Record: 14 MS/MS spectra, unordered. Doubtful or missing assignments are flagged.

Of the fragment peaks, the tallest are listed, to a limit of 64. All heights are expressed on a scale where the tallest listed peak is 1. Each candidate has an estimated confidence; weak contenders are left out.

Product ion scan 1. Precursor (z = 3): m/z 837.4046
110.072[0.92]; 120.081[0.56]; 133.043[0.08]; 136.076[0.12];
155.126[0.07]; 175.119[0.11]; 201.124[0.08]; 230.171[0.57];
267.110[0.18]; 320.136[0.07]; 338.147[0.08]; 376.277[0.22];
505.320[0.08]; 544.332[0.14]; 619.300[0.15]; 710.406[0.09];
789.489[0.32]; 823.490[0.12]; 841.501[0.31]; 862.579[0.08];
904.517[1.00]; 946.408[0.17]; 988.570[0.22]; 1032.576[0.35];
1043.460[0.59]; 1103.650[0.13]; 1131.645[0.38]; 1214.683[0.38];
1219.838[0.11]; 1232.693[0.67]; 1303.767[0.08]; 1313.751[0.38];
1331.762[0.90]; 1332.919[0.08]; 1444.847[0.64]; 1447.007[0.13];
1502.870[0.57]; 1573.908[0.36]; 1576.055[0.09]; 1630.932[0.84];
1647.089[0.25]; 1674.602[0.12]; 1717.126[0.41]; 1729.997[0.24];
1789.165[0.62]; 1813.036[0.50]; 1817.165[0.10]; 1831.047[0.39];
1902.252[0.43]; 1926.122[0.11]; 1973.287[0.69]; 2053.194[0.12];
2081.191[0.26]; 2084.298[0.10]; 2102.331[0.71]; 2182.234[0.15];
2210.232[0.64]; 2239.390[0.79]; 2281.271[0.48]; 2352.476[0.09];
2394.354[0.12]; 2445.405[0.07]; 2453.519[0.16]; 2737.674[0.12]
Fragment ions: y9 1043.46 | cleaved tag 230.17 | F immonium 120.08 | b6 841.50 | b7 988.57 | y8 946.41 | y5 619.30 | b3 544.33 | b6-H2O 823.49 | y1 175.12 | b5-H2O 710.41 | C(cam) immonium 133.04
Proposed sequence: (tmt)-NLSPSIFFC(cam)ATPPDDGNLC(cam)R
Estimated confidence: 0.90
Modifications: a TMT 6/10/11-plex tag on the N-terminus, carbamidomethylation on C9 and carbamidomethylation on C19; Molecular formula: C106[13C]4H169N28[15N]O34S2; Error: -0.5 ppm; Taxon: Homo sapiens; Specificity: one end was not made by the enzyme

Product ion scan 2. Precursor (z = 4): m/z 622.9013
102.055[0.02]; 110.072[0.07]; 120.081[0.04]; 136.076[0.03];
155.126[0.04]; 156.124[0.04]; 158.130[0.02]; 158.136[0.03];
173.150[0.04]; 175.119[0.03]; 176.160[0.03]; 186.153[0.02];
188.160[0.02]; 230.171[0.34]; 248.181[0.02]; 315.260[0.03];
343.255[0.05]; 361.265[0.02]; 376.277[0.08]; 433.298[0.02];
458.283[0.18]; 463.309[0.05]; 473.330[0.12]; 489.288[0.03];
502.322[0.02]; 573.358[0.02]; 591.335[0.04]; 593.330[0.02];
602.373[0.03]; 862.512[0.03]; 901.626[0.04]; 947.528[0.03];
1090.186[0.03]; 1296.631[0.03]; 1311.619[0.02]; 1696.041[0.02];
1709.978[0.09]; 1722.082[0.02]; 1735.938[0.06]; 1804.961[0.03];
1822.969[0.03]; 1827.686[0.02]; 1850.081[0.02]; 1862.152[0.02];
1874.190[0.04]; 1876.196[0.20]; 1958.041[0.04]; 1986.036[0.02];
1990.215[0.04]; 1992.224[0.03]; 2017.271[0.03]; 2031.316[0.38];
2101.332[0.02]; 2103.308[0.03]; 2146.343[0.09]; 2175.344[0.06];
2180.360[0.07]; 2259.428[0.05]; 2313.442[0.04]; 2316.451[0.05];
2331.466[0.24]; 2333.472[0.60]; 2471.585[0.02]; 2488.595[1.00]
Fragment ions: precursor 2488.60 | y11 2031.32 | cleaved tag 230.17 | b2 458.28 | y2 473.33 | y12 2146.34 | y1 376.28 | b1 343.26 | y4 901.63 | a1 315.26 | E immonium 102.06
Proposed sequence: (tmt)-LN(deam)K(tmt)K(tmt)AASGEAK(tmt)PK(tmt)
Estimated confidence: 0.60

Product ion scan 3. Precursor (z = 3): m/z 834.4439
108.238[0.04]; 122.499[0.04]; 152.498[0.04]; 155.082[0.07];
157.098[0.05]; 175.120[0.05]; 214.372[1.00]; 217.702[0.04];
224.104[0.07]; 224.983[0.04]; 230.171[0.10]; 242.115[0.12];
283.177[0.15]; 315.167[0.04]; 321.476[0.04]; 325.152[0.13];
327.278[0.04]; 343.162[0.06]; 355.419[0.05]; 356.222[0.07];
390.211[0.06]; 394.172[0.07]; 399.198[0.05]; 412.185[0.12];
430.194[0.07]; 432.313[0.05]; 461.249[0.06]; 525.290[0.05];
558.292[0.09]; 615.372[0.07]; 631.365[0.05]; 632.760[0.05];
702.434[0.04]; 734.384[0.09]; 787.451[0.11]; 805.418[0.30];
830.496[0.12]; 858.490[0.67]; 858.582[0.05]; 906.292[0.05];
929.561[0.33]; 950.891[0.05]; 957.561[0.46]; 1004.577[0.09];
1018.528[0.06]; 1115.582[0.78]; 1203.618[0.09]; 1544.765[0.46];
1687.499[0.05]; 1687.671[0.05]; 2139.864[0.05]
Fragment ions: y13 1115.58 | b7 858.49 | y18 1544.77 | b8 957.56 | a8 929.56 | y9 805.42 | a7 830.50 | PSG internal 242.12 | b6 787.45 | cleaved tag 230.17 | y8 734.38 | y13^2 558.29 | PSGTS internal 430.19 | PG internal 155.08 | PSG-H2O internal 224.10 | y5 461.25 | PSGT internal 343.16 | y4 390.21 | y12 1018.53 | b4 631.37 | VG internal 157.10 | y1 175.12 | SVGA internal 315.17
Proposed sequence: EK(tmt)GSVGAVPSGTSPGGVATTAAAGSR
Estimated confidence: 0.90
Modifications: a TMT 6/10/11-plex tag on K2; Molecular formula: C101[13C]4H178N31[15N]O38; Error: +0.6 ppm; Taxon: Homo sapiens

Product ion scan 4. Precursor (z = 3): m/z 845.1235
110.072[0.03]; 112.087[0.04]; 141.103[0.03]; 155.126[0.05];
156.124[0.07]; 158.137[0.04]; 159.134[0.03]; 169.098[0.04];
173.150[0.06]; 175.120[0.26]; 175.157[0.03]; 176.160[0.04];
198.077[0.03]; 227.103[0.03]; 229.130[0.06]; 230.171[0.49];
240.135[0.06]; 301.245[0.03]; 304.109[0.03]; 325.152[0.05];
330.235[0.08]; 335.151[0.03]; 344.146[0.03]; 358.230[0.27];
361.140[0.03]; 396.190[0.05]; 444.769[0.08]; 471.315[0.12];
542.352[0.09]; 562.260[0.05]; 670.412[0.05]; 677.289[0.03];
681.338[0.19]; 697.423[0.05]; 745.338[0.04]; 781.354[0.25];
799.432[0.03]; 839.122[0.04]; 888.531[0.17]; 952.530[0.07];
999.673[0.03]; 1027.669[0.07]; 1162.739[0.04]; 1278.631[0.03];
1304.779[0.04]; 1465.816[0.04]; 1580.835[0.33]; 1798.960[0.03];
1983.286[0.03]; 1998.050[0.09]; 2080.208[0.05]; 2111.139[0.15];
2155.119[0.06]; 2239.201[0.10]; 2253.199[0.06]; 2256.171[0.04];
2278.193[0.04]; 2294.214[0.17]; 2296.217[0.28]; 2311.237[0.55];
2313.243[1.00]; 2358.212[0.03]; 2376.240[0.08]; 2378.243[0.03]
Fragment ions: cleaved tag 230.17 | b1 358.23 | y1 175.12 | y5-CH4SO 888.53 | b2 471.32 | b3 542.35 | a1 330.24 | y5 952.53 | b5 1027.67 | b4 670.41 | b7 1304.78 | R-NH3 immonium 112.09 | y2 335.15 | a5 999.67
Proposed sequence: (tmt)-QLAQK(tmt)YNC(cam)DK(tmt)M(ox)IC(cam)R isolated at M+2
Estimated confidence: 0.99
Modifications: a TMT 6/10/11-plex tag on the N-terminus, a TMT 6/10/11-plex tag on K5, carbamidomethylation on C8, a TMT 6/10/11-plex tag on K10, oxidation on M11 and carbamidomethylation on C13; Molecular formula: C99[13C]12H186N27[15N]3O30S3; Taxon: Homo sapiens

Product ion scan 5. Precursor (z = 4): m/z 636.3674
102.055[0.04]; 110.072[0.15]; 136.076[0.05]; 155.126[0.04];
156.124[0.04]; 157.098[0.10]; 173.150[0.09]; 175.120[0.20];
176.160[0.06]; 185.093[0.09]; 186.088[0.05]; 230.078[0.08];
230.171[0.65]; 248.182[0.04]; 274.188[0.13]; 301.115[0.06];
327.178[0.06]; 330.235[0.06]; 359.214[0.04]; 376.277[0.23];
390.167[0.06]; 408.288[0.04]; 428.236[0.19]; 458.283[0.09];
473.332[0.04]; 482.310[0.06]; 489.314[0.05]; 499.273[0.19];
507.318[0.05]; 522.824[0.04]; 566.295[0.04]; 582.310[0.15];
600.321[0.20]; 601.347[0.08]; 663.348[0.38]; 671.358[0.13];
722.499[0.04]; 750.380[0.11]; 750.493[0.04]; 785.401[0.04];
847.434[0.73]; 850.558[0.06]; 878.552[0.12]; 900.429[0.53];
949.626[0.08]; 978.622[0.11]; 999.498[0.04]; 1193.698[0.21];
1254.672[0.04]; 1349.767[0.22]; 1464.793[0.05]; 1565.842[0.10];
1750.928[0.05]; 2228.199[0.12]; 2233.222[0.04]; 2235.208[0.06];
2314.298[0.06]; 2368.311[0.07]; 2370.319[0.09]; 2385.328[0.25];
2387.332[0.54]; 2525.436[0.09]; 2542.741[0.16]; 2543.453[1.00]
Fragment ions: cleaved tag 230.17 | y1 376.28 | y8 1349.77 | b6 1193.70 | b3 878.55 | y4 978.62 | y10 1565.84 | a3 850.56 | y2 507.32 | Y immonium 136.08 | y9 1464.79 | b4^2 489.31 | b2 750.49 | a2 722.50 | E immonium 102.06
Proposed sequence: (tmt)-YK(tmt)QVTN(deam)GQGENK(tmt)MK(tmt)
Estimated confidence: 0.90
Modifications: a TMT 6/10/11-plex tag on the N-terminus, a TMT 6/10/11-plex tag on K2, deamidation on N6, a TMT 6/10/11-plex tag on K12 and a TMT 6/10/11-plex tag on K14; Molecular formula: C100[13C]16H192N24[15N]4O32S; Error: +0.3 ppm; Taxon: Homo sapiens

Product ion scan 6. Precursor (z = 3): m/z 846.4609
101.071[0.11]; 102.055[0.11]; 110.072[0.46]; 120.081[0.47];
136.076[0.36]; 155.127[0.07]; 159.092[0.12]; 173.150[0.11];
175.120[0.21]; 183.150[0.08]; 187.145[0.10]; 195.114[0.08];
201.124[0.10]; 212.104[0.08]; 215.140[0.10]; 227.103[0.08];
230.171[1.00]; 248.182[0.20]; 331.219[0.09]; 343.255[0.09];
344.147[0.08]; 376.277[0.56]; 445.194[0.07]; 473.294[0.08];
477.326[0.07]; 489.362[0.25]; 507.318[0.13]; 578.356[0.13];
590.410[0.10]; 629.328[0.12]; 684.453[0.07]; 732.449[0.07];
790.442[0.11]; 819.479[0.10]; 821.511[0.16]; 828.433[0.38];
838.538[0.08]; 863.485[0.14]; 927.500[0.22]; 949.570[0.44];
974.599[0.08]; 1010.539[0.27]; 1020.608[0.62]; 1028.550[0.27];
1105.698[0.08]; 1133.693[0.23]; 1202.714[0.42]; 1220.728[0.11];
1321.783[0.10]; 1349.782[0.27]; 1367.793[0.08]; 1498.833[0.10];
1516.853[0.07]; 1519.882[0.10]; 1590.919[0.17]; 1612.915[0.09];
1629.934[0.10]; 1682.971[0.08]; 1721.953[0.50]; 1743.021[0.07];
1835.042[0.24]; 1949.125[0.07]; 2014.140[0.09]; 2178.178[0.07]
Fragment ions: cleaved tag 230.17 | b7 1020.61 | y1 376.28 | F immonium 120.08 | H immonium 110.07 | b6 949.57 | b9-H2O 1202.71 | b10-H2O 1349.78 | b8 1133.69 | b5 821.51 | y2 507.32 | y3 578.36 | b9 1220.73 | Q immonium 101.07 | y5-CH4SO 790.44 | E immonium 102.06 | b11 1498.83 | b1 343.26 | a8 1105.70 | b13 1682.97 | b10 1367.79 | b4 684.45
Proposed sequence: (tmt)-LLVEHQAISFMLAEM(ox)AMK(tmt) isolated at M+1
Estimated confidence: 0.95
Modifications: a TMT 6/10/11-plex tag on the N-terminus, oxidation on M15 and a TMT 6/10/11-plex tag on K18; Molecular formula: C108[13C]8H192N24[15N]2O30S3; Taxon: Homo sapiens

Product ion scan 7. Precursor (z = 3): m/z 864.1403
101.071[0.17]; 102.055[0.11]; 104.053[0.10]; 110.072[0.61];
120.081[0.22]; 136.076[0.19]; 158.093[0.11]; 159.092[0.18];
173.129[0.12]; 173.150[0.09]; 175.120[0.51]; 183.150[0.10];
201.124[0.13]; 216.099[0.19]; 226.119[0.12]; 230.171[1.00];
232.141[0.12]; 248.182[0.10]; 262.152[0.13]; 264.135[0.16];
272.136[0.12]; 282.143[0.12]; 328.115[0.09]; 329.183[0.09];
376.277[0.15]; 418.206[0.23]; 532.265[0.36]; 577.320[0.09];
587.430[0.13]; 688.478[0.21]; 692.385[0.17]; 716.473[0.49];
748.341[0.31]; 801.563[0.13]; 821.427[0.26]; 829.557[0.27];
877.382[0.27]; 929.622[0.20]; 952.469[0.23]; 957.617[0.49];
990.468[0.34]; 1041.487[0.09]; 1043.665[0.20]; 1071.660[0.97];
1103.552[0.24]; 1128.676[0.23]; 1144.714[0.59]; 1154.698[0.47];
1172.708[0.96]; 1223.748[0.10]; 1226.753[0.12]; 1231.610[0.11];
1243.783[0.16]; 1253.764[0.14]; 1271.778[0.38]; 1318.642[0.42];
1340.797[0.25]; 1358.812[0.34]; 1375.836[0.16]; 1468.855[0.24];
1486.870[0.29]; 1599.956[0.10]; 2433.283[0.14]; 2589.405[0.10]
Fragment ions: cleaved tag 230.17 | b5 1071.66 | b6 1172.71 | a6 1144.71 | y1 175.12 | b2 716.47 | b4 957.62 | b6-H2O 1154.70 | y11 1318.64 | b7 1271.78 | y4 532.27 | y8 990.47 | b8 1358.81 | y6 748.34 | b9 1486.87 | b3 829.56 | y7 877.38 | b8-H2O 1340.80 | b9-H2O 1468.86 | y9 1103.55 | a2 688.48 | a5 1043.67 | a4 929.62 | NT internal 216.10 | W immonium 159.09 | Q immonium 101.07 | a7 1243.78 | b7-H2O 1253.76 | b1 587.43 | a3 801.56 | TV internal 201.12 | y2-NH3 272.14 | TV-CO internal 173.13 | y10 1231.61 | E immonium 102.06 | y1-NH3 158.09 | b10 1599.96 | precursor 2589.41 | SQL internal 329.18
Proposed sequence: (tmt)-K(tmt)ELQNTVSQLLESEGWNR isolated at M+1
Estimated confidence: 0.99
Modifications: a TMT 6/10/11-plex tag on the N-terminus and a TMT 6/10/11-plex tag on K1; Molecular formula: C107[13C]8H187N29[15N]2O36; Taxon: Homo sapiens

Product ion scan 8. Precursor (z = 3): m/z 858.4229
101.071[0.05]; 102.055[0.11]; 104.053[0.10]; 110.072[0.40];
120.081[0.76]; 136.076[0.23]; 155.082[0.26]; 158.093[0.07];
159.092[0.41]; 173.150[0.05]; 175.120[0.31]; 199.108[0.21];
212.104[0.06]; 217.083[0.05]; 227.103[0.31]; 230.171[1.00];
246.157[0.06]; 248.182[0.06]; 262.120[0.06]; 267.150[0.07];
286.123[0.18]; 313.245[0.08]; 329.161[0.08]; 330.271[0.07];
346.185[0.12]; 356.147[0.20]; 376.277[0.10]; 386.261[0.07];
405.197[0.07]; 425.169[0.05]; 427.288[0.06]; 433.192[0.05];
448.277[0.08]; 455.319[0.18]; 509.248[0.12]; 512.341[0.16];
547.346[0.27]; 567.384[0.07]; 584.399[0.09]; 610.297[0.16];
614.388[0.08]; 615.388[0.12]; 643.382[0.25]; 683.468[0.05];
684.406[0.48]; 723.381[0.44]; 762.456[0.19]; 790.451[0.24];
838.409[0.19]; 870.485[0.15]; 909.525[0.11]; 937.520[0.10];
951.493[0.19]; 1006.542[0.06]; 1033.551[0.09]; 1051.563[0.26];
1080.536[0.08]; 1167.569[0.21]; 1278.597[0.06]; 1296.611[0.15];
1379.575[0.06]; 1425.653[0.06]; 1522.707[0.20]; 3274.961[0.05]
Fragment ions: cleaved tag 230.17 | F immonium 120.08 | y6 723.38 | y1 175.12 | PE internal 227.10 | PG internal 155.08 | b7 1051.56 | b4 643.38 | b5 790.45 | Y immonium 136.08 | y10 1167.57 | PE-CO internal 199.11 | y13 1522.71 | PEE internal 356.15 | y7 838.41 | y8 951.49 | a5 762.46 | PGM internal 286.12 | b2 455.32 | y5 610.30 | b3 512.34 | y11 1296.61 | y4 509.25 | y3 346.19 | a4 615.39 | E immonium 102.06 | a6 909.53 | M immonium 104.05 | b6 937.52 | b7-H2O 1033.55 | y9 1080.54 | y3-NH3 329.16 | y1-NH3 158.09 | a1 330.27 | y12 1425.65 | NP internal 212.10 | FN internal 262.12 | y11-H2O 1278.60 | ES internal 217.08 | PGMF internal 433.19
Proposed sequence: K(tmt)PGMFFNPEESELDLTYGNR
Estimated confidence: 0.95
Modifications: a TMT 6/10/11-plex tag on K1; Molecular formula: C112[13C]4H174N27[15N]O36S; Error: -0.1 ppm; Taxon: Homo sapiens

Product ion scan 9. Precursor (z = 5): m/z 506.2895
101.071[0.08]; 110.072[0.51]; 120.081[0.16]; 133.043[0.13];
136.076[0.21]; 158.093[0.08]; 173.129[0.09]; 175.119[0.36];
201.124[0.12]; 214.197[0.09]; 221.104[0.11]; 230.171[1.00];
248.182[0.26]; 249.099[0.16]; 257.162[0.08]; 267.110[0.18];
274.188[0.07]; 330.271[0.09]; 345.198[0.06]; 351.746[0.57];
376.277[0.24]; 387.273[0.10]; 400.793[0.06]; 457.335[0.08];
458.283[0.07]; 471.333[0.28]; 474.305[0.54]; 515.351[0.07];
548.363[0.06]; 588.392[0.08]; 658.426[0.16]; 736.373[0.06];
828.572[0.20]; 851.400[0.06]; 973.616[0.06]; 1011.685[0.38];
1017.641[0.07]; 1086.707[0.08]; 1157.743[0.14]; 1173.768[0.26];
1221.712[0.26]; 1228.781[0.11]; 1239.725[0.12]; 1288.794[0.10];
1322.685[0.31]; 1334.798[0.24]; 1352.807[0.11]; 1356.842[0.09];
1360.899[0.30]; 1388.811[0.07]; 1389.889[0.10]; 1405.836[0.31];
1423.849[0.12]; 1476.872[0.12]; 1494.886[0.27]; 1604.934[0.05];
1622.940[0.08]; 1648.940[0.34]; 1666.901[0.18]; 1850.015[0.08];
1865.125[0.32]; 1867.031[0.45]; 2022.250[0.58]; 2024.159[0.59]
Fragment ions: cleaved tag 230.17 | y4 474.31 | H immonium 110.07 | y1 175.12 | b9-H2O 1405.84 | b10 1494.89 | b7-H2O 1221.71 | b8-H2O 1334.80 | b2 267.11 | b2-H2O 249.10 | y6 658.43 | C(cam) immonium 133.04 | b9 1423.85 | b10-H2O 1476.87 | b7 1239.73 | b8 1352.81 | y3 387.27 | Q immonium 101.07 | y1-NH3 158.09 | y2-NH3 257.16 | b11 1622.94 | y2 274.19 | b11-H2O 1604.93
Proposed sequence: EHGSNK(tmt)K(tmt)LAAQSC(cam)ALSLVR
Estimated confidence: 0.99
Modifications: a TMT 6/10/11-plex tag on K6, a TMT 6/10/11-plex tag on K7 and carbamidomethylation on C13; Molecular formula: C102[13C]8H189N31[15N]2O32S; Error: +0.2 ppm; Taxon: Homo sapiens

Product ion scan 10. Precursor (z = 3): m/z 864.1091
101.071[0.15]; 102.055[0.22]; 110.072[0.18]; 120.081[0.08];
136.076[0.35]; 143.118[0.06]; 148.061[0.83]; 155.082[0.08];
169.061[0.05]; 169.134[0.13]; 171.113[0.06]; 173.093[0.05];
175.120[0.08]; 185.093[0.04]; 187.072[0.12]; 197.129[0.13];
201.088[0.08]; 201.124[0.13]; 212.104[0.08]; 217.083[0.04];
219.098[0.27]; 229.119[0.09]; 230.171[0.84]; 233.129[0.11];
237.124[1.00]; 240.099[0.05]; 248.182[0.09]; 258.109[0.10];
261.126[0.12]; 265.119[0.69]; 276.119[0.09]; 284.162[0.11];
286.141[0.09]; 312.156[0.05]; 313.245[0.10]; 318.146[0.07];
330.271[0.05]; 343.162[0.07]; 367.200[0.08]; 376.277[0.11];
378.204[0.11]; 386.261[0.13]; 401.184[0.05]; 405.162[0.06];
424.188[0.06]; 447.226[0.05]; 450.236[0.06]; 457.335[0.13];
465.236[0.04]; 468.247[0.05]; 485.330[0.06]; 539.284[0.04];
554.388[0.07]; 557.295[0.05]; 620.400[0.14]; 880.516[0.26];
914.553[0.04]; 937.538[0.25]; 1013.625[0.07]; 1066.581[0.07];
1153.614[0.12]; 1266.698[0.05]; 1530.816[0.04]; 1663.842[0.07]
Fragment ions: a2 237.12 | cleaved tag 230.17 | y1 148.06 | b2 265.12 | Y immonium 136.08 | y2 219.10 | PYYVK(tmt) internal 880.52 | E immonium 102.06 | YVK(tmt) internal 620.40 | LS internal 201.12 | PV-CO internal 169.13 | VK(tmt) internal 457.34 | PV internal 197.13 | PY internal 261.13 | EG internal 187.07 | b3 378.20 | PVS internal 284.16 | PY-CO internal 233.13 | y3-H2O 258.11 | VE internal 229.12 | y3 276.12 | VEG internal 286.14 | GP internal 155.08 | y2-H2O 201.09 | GPY internal 318.15 | VK(tmt)P internal 554.39 | y4 405.16 | AV-CO internal 143.12 | PYY internal 424.19 | AV internal 171.11 | EG-H2O internal 169.06 | TA internal 173.09 | PVSTTA internal 557.30 | b4-H2O 447.23 | SE internal 217.08 | b11 1530.82 | b4 465.24
Proposed sequence: TYLSEGPYYVK(tmt)PVSTTAVEGAE
Estimated confidence: 0.90
Modifications: a TMT 6/10/11-plex tag on K11; Molecular formula: C115[13C]4H181N24[15N]O39; Error: +0.1 ppm; Taxon: Homo sapiens

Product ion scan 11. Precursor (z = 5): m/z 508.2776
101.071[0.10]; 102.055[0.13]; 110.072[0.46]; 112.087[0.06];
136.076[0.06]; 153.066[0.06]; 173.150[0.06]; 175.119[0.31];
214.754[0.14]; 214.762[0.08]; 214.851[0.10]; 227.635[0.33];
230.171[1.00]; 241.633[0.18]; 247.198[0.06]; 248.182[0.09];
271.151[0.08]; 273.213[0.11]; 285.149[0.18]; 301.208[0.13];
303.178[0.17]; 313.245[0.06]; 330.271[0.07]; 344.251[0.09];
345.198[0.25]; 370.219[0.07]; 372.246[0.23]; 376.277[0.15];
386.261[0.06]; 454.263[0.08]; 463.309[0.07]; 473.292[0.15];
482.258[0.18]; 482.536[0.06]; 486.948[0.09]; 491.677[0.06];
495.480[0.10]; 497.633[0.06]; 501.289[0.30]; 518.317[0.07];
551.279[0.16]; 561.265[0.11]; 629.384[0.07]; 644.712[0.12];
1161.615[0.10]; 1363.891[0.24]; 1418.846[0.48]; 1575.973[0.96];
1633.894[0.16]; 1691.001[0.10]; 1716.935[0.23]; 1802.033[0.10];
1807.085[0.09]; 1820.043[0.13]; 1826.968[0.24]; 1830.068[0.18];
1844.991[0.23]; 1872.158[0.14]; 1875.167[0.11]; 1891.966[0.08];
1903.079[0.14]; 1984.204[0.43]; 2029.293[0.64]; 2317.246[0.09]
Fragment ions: cleaved tag 230.17 | y8 1575.97 | H immonium 110.07 | b1 345.20 | y6 1363.89 | b2 482.26 | b2^2 241.63 | b3^2 285.15 | b3-H2O 551.28 | y1 376.28 | y11-CH4SO 1903.08 | y10 1820.04 | E immonium 102.06 | y10-H2O 1802.03 | y9 1691.00 | a2 454.26 | y2 463.31
Proposed sequence: (tmt)-DHSM(ox)EDPDK(tmt)K(tmt)GESK(tmt) isolated at M+2
Estimated confidence: 0.98
Modifications: a TMT 6/10/11-plex tag on the N-terminus, oxidation on M4, a TMT 6/10/11-plex tag on K9, a TMT 6/10/11-plex tag on K10 and a TMT 6/10/11-plex tag on K14; Molecular formula: C96[13C]16H183N23[15N]4O36S; Taxon: Homo sapiens

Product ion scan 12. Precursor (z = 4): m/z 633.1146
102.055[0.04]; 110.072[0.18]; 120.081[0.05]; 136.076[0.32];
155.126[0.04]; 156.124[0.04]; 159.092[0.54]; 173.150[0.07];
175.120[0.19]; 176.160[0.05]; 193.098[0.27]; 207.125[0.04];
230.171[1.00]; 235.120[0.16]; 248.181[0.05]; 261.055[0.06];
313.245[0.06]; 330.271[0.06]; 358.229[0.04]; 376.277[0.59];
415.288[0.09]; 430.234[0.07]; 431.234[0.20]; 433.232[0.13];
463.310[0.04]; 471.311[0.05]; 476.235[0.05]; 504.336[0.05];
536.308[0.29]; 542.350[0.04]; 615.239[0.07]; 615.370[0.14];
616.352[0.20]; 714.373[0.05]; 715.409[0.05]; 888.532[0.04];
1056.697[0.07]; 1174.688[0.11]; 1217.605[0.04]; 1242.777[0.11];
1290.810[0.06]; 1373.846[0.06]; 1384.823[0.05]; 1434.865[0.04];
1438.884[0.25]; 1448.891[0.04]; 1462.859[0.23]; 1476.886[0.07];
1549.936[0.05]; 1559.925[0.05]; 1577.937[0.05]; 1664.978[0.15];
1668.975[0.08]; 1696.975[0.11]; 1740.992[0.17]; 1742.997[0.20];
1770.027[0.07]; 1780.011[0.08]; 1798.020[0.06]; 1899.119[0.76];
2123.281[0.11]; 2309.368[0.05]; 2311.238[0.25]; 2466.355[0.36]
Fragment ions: cleaved tag 230.17 | y1 376.28 | W immonium 159.09 | Y immonium 136.08 | y2 536.31 | a2 193.10 | b9 1462.86 | H immonium 110.07 | y13 2123.28 | b11 1696.98 | b12-H2O 1780.01 | a11 1668.98 | a12 1770.03 | b12 1798.02 | y14 2309.37 | y10-NH3 1577.94 | y4-NH3 715.41 | b10 1559.93 | a9 1434.87
Proposed sequence: GYWGNK(tmt)IGK(tmt)PHTVPC(cam)K(tmt)
Estimated confidence: 0.99
Modifications: a TMT 6/10/11-plex tag on K6, a TMT 6/10/11-plex tag on K9, carbamidomethylation on C15 and a TMT 6/10/11-plex tag on K16; Molecular formula: C108[13C]12H188N27[15N]3O27S; Error: -0.1 ppm; Taxon: Homo sapiens

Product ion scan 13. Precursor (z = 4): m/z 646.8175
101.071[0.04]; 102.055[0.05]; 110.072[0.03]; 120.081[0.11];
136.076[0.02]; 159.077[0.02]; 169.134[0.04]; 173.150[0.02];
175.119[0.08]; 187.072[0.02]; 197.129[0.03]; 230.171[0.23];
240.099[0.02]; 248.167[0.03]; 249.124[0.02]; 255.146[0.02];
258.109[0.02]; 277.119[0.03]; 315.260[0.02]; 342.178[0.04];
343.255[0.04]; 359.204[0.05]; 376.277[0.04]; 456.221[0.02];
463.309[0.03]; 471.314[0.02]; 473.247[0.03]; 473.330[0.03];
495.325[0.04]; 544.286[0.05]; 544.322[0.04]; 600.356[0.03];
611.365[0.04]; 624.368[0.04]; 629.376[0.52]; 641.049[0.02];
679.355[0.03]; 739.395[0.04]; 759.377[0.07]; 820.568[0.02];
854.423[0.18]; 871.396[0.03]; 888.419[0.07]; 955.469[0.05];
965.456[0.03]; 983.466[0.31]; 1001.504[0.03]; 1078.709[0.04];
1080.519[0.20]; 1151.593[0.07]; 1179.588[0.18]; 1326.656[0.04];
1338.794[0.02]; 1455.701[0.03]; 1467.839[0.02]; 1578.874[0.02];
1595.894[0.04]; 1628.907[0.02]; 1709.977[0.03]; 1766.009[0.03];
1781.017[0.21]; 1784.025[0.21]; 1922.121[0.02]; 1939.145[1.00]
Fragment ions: b6 983.47 | cleaved tag 230.17 | b7 1080.52 | b8 1179.59 | b5 854.42 | F immonium 120.08 | y1 175.12 | a8 1151.59 | y8 888.42 | y7 759.38 | y3 359.20 | E immonium 102.06 | a6 955.47 | y5 544.29 | y3-NH3 342.18 | b9 1326.66 | b2 495.33 | b4 739.40 | Q immonium 101.07 | b3 624.37 | y4 473.25 | H immonium 110.07 | b10 1455.70 | y9 1001.50 | b2^2 248.17 | y8-NH3 871.40 | b6-H2O 965.46 | y4-NH3 456.22
Proposed sequence: K(tmt)HEDDEPVFEQIENTANPSR
Estimated confidence: 0.95
Modifications: a TMT 6/10/11-plex tag on K1; Molecular formula: C107[13C]4H171N30[15N]O40; Error: +0.2 ppm; Taxon: Homo sapiens

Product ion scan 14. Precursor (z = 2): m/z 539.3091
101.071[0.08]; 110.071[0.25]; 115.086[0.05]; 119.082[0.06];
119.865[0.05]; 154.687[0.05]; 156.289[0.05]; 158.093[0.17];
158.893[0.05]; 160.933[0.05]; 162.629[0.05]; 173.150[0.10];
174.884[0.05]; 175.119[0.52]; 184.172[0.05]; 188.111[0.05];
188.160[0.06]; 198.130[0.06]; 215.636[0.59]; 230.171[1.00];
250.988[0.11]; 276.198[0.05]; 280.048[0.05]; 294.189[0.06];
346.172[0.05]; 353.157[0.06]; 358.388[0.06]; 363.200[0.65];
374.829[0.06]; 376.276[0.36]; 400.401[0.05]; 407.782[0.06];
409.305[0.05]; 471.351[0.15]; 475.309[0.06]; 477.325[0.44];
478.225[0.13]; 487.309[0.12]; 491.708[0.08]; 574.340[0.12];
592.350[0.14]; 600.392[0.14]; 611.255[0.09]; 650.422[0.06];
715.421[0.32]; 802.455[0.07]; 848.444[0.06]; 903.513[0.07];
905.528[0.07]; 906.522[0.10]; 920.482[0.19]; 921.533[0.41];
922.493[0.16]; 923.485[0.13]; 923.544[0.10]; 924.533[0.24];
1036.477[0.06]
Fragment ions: cleaved tag 230.17 | y3 363.20 | y1 175.12 | b4 715.42 | y1-NH3 158.09 | b2 471.35 | b3 600.39 | y4 478.23 | b5 802.46 | y3-NH3 346.17
Proposed sequence: K(tmt)LEDSTR
Estimated confidence: 0.50
Also possible: (tmt)-KLEDSTR, probability 0.10
Too few site-determining ions to place the modification firmly.

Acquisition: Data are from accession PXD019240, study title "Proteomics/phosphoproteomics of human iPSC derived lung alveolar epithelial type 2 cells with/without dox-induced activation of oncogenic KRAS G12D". The biological material was derived from Homo sapiens. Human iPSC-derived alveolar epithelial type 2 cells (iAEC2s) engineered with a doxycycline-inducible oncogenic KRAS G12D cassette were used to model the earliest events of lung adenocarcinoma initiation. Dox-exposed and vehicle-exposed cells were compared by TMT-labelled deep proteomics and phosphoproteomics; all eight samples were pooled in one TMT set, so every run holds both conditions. Protease: trypsin. Acquisition instrument: Q Exactive HF-X. The software merged each recognised isotope cluster into one peak at charge 1.